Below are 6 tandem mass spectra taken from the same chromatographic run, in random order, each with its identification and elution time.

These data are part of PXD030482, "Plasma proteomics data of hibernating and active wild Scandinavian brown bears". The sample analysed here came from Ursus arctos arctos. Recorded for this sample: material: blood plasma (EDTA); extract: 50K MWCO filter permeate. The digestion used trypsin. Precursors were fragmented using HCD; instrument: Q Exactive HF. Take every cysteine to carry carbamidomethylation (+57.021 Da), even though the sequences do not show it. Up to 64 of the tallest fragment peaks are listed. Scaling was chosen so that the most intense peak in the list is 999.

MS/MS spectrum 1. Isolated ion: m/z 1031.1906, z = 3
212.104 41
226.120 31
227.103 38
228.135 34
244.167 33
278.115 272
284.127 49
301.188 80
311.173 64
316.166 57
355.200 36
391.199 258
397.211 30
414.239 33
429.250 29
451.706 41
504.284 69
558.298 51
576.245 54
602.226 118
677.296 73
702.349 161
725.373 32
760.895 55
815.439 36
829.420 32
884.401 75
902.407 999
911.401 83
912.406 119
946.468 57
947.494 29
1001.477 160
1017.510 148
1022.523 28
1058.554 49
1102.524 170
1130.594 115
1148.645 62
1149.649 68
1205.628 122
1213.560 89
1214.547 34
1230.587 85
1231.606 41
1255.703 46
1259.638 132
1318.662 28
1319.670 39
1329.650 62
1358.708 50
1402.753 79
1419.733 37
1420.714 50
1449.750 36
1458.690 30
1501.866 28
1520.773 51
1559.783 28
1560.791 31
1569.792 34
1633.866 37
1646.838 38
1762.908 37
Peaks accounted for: internal-PQ 226.120, internal-PE 227.103, internal-NI 228.135, y2 244.167, b2 278.115, y3 301.188, internal-PFA 316.166, internal-PEK 355.200, b3 391.199, internal-PFAL 429.250, y8²⁺ 451.706, b4 504.284, internal-PFALE 558.298, y5 576.245, internal-PQTCD 602.226, y6 677.296, internal-PEKAEF 702.349, b12²⁺ 725.373, b13²⁺ 760.895, y8-H2O 884.401, y8 902.407, y9 1001.477, y18²⁺ 1017.510, b9 1058.554, y10 1102.524, b10 1205.628, y11-NH3 1213.560, y11 1230.587, y12 1329.650, b12 1449.750, y13 1458.690, b13 1520.773, b14 1633.866, b15 1762.908
Putative IDs:
1. YNILPEKAEFPFALEVQTVPQTCDGPK (firm)
Retention time: 38.1 min

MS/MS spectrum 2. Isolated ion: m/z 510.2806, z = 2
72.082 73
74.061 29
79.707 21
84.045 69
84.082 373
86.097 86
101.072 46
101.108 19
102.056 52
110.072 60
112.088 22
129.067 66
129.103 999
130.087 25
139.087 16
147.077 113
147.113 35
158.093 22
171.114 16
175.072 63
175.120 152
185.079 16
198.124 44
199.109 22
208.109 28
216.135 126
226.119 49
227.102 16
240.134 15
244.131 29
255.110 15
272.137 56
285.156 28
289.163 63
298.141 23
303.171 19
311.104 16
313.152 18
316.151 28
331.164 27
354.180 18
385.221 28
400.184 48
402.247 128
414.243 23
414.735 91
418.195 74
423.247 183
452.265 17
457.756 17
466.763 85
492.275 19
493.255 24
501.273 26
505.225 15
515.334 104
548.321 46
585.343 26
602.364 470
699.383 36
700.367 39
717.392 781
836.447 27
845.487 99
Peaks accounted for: immonium K-NH3 84.082, immonium L/I 86.097, immonium K 101.108, immonium R-NH3 112.088, a2 147.077, y1-NH3 158.093, b2 175.072, y1 175.120, internal-SK-H2O 198.124, internal-SK 216.135, internal-KD 244.131, y2-NH3 272.137, b3-H2O 285.156, y2 289.163, internal-DSL-H2O 298.141, b3 303.171, internal-SKD-H2O 313.152, internal-DSL 316.151, internal-SKD 331.164, y3-NH3 385.221, b4-H2O 400.184, y3 402.247, y7-H2O²⁺ 414.243, y7-NH3²⁺ 414.735, b4 418.195, y7²⁺ 423.247, y8-H2O²⁺ 457.756, y8²⁺ 466.763, precursor-H2O²⁺ 501.273, b5 505.225, y4 515.334, y5-NH3 585.343, y5 602.364, y6-H2O 699.383, y6-NH3 700.367, y6 717.392, y7 845.487
Putative IDs:
1. SSKDSLLNR (firm)
Retention time: 18.9 min

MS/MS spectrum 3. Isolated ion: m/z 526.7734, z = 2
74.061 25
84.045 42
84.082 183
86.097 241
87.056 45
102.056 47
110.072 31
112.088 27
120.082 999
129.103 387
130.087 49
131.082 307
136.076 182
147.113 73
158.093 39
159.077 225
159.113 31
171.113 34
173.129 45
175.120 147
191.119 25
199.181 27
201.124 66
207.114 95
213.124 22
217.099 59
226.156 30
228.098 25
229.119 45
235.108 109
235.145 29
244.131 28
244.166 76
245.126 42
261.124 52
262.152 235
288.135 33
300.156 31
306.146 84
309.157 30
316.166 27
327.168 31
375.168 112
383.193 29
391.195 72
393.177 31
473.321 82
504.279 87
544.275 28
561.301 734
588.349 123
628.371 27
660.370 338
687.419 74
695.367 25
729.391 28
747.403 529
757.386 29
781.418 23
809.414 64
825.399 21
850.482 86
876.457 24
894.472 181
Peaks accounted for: immonium E-H2O 84.045, immonium L/I 86.097, immonium E 102.056, immonium R-NH3 112.088, immonium F 120.082, a2 131.082, y1-NH3 158.093, b2 159.077, internal-GL 171.113, y1 175.120, internal-FS-CO 207.114, internal-FS-H2O 217.099, internal-FS 235.108, internal-SVG 244.131, y2-NH3 245.126, y2 262.152, b3-H2O 288.135, internal-GLE 300.156, b3 306.146, b4-H2O 375.168, y3 391.195, b4 393.177, y4 504.279, y5-NH3 544.275, y5 561.301, y6 660.370, y7-H2O 729.391, y7 747.403, y8-H2O 876.457, y8 894.472
Putative IDs:
1. SAFSVGLESR (firm)
Retention time: 27.3 min

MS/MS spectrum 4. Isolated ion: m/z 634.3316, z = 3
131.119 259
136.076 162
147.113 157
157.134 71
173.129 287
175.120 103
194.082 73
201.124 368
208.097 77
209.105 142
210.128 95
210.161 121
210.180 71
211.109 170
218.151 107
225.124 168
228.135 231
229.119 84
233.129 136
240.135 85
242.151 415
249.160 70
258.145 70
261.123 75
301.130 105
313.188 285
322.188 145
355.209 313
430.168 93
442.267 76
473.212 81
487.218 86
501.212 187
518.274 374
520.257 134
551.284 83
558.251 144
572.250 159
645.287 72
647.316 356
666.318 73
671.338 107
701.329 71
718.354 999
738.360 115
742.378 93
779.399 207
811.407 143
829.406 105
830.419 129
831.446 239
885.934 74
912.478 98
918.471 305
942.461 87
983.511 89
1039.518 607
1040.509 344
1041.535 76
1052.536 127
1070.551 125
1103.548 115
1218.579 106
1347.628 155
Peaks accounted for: immonium Y 136.076, y1 147.113, y2-NH3 201.124, internal-HA 209.105, y2 218.151, b2-NH3 225.124, internal-KE-H2O 240.135, b2 242.151, internal-KE 258.145, internal-YH 301.130, b3 313.188, y3 355.209, internal-ALKE 442.267, internal-AEYH 501.212, y4 518.274, y5 647.316, y6-NH3 701.329, y6 718.354, y14²⁺ 738.360, y16²⁺ 830.419, y7 831.446, y17-NH3²⁺ 885.934, b9 912.478, y8 918.471, b10 983.511, b11-H2O 1052.536, b11 1070.551, y11 1103.548, y12 1218.579, y13 1347.628
Putative IDs:
1. LQALKEDGGASLAEYHAK (firm)
Retention time: 35.4 min

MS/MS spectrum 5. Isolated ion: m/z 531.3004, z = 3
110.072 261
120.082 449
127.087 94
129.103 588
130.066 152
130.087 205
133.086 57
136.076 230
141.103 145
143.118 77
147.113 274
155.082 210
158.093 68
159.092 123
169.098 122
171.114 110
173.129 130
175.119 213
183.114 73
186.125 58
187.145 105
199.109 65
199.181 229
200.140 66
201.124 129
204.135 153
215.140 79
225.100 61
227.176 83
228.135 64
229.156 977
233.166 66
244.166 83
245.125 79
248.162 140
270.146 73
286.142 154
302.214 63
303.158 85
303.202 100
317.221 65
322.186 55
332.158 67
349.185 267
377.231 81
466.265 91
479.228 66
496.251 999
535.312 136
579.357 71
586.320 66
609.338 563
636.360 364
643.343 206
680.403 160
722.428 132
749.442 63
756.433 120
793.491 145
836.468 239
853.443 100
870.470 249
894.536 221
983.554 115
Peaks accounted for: immonium F 120.082, y1-NH3 158.093, y1 175.119, y2-NH3 245.125, y3-NH3 332.158, y3 349.185, y4-NH3 479.228, y4 496.251, b5 586.320, y5 609.338, b6 643.343, y6 722.428, b7 756.433, y7 836.468, b8-NH3 853.443, b8 870.470, b9 983.554
Putative IDs:
1. KTDIQGLNLLFSSR (firm)
Retention time: 35.9 min

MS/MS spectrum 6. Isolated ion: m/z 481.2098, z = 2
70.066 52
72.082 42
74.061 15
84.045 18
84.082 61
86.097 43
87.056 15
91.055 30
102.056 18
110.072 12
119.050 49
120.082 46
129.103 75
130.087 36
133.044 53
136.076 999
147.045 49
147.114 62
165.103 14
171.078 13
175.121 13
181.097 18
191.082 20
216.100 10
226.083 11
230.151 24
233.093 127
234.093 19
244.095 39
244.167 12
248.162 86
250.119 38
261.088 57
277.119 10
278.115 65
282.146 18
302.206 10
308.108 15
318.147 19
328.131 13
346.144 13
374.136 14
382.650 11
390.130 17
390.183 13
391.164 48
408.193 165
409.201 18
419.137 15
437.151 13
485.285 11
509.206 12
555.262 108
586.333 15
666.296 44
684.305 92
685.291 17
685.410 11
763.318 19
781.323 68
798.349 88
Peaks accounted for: immonium T 74.061, immonium E-H2O 84.045, immonium K-NH3 84.082, immonium N 87.056, immonium E 102.056, immonium F 120.082, y1-H2O 129.103, y1-NH3 130.087, immonium C(cam) 133.044, immonium Y 136.076, y1 147.114, internal-NE-CO 216.100, internal-NE-H2O 226.083, y2-H2O 230.151, internal-NE 244.095, y2 248.162, a2 250.119, b2-NH3 261.088, internal-EF 277.119, b2 278.115, internal-FC 308.108, b3-NH3 390.130, y3-H2O 390.183, y3-NH3 391.164, y3 408.193, internal-EFC-H2O 419.137, internal-EFC 437.151, y4 555.262, y5-H2O 666.296, y5 684.305, y6-NH3 781.323, y6 798.349
Putative IDs:
1. YNEFCTK (firm)
Retention time: 20.0 min